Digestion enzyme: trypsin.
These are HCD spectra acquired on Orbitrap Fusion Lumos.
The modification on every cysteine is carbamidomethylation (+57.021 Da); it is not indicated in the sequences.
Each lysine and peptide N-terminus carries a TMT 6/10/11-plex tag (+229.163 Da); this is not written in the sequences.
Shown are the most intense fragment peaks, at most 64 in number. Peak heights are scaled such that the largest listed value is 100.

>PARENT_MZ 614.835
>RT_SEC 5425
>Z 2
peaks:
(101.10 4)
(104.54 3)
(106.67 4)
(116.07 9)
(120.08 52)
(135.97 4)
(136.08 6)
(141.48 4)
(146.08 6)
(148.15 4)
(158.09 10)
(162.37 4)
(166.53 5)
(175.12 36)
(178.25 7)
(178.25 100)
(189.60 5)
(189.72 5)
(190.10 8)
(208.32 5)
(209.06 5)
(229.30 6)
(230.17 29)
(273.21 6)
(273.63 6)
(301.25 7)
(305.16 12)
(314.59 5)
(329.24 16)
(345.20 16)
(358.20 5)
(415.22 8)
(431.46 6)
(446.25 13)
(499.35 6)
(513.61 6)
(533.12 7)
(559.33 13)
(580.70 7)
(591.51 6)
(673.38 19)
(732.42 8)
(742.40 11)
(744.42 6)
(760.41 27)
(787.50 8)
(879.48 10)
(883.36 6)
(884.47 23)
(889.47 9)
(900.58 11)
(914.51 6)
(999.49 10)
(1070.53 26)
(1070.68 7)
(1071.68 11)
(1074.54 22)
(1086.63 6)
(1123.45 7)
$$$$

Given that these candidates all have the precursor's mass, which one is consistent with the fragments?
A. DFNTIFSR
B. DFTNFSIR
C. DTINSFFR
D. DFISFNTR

C, peptide DTINSFFR. Matched ions (b and y): 3 for A, 3 for B, 7 for C and 3 for D.

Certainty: 0.99
Peak identities: {"120.08": "immonium F", "158.09": "y1-NH3", "175.12": "y1", "230.17": "tag ion", "305.16": "y2-NH3", "345.20": "b1", "446.25": "b2", "559.33": "b3", "673.38": "b4", "732.42": "a5", "742.40": "b5-H2O", "760.41": "b5", "884.47": "y7", "889.47": "b6-H2O"}